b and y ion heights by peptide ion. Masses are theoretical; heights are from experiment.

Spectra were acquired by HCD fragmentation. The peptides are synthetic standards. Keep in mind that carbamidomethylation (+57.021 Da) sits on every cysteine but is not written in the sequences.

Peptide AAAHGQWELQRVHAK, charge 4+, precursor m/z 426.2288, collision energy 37
	143.081 [0.33] b(2)
	147.113 [1.00] y(1)
	204.131 [0.30] y(5)+++
	218.150 [0.59] y(2)
	351.178 [0.08] b(4)
	355.209 [0.25] y(3)
	369.722 [0.08] y(6)++
	408.199 [0.08] b(5)
	426.264 [0.30] y(7)++
	454.277 [0.08] y(4)
	490.785 [0.09] y(8)++
	496.932 [0.17] y(12)+++
	536.258 [0.24] b(6)
	583.825 [0.14] y(9)++
	610.378 [0.15] y(5)
	676.365 [0.23] y(11)++
	738.437 [0.28] y(6)
	744.895 [0.07] y(12)++
	851.521 [0.32] y(7)
	980.564 [0.34] y(8)
	1166.643 [0.25] y(9)

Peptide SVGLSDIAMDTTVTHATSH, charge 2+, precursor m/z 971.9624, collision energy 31
	156.077 [0.49] y(1)
	187.108 [0.33] b(2)
	243.109 [0.26] y(2)
	244.129 [1.00] b(3)
	344.156 [0.25] y(3)
	357.213 [0.30] b(4)
	415.194 [0.27] y(4)
	444.245 [0.04] b(5)
	552.253 [0.45] y(5)
	559.272 [0.38] b(6)
	600.769 [0.04] y(11)++
	636.288 [0.10] y(12)++
	653.300 [0.64] y(6)
	672.356 [0.09] b(7)
	692.830 [0.06] y(13)++
	743.393 [0.08] b(8)
	750.343 [0.03] y(14)++
	752.369 [0.18] y(7)
	793.859 [0.11] y(15)++
	850.401 [0.04] y(16)++
	853.416 [0.23] y(8)
	878.912 [0.11] y(17)++
	954.464 [0.43] y(9)
	989.461 [0.04] b(10)
	1069.491 [0.49] y(10)
	1200.531 [0.70] y(11)
	1271.568 [0.98] y(12)
	1384.653 [0.17] y(13)
	1499.679 [0.15] y(14)
	1586.712 [0.26] y(15)
	1756.817 [0.04] y(17)

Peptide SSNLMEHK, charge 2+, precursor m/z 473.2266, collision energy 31
	147.113 [0.36] y(1)
	175.071 [0.57] b(2)
	284.172 [0.64] y(2)
	289.114 [0.30] b(3)
	329.173 [0.04] y(5)++
	386.195 [0.28] y(6)++
	402.198 [0.16] b(4)
	413.214 [0.29] y(3)
	429.711 [0.33] y(7)++
	544.255 [1.00] y(4)
	657.339 [0.67] y(5)
	771.382 [0.80] y(6)
	858.414 [0.12] y(7)

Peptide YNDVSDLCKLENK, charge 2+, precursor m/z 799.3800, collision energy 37
	147.113 [0.13] y(1)
	261.156 [0.28] y(2)
	278.114 [0.39] b(2)
	390.198 [0.08] y(3)
	393.140 [1.00] b(3)
	492.209 [0.03] b(4)
	503.282 [0.20] y(4)
	553.779 [0.03] y(9)++
	603.313 [0.03] y(10)++
	631.377 [0.15] y(5)
	660.827 [0.03] y(11)++
	791.408 [0.20] y(6)
	904.492 [0.19] y(7)
	1019.519 [0.09] y(8)
	1106.551 [0.39] y(9)
	1205.620 [0.06] y(10)
	1320.646 [0.09] y(11)

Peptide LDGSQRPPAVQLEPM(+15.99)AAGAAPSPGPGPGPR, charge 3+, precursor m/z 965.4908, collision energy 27
	367.701 [0.06] y(8)++
	426.246 [0.01] y(4)
	459.743 [0.09] y(10)++
	495.262 [0.06] y(11)++
	511.275 [0.01] b(10)++
	575.304 [0.12] b(11)++
	580.320 [0.02] y(6)
	631.846 [0.07] b(12)++
	637.342 [0.02] y(7)
	657.331 [0.10] b(6)
	696.367 [0.10] b(13)++
	734.394 [0.12] y(8)
	744.894 [0.02] b(14)++
	752.372 [0.65] y(17)++
	816.894 [0.02] y(18)++
	818.412 [0.05] b(15)++
	821.426 [0.03] y(9)
	853.930 [0.07] b(16)++
	889.449 [0.12] b(17)++
	917.959 [0.06] b(18)++
	918.479 [1.00] y(10)
	922.474 [0.05] b(9)
	953.478 [0.13] b(19)++
	988.997 [0.14] b(20)++
	989.516 [0.42] y(11)
	1021.543 [0.09] b(10)
	1060.553 [0.09] y(12)
	1117.575 [0.33] y(13)
	1119.570 [0.07] y(24)++
	1149.601 [0.08] b(11)
	1188.612 [0.12] y(14)
	1259.649 [0.06] y(15)
	1262.685 [0.07] b(12)
	1391.728 [0.59] b(13)
	1406.685 [0.01] y(16)
	1503.737 [0.12] y(17)
	1632.780 [0.01] y(18)
	1976.986 [0.02] b(20)

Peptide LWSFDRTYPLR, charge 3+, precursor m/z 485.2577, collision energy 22
	300.171 [0.14] b(2)
	385.256 [0.02] y(3)
	534.285 [0.03] y(8)++
	577.801 [1.00] y(9)++
	670.841 [0.28] y(10)++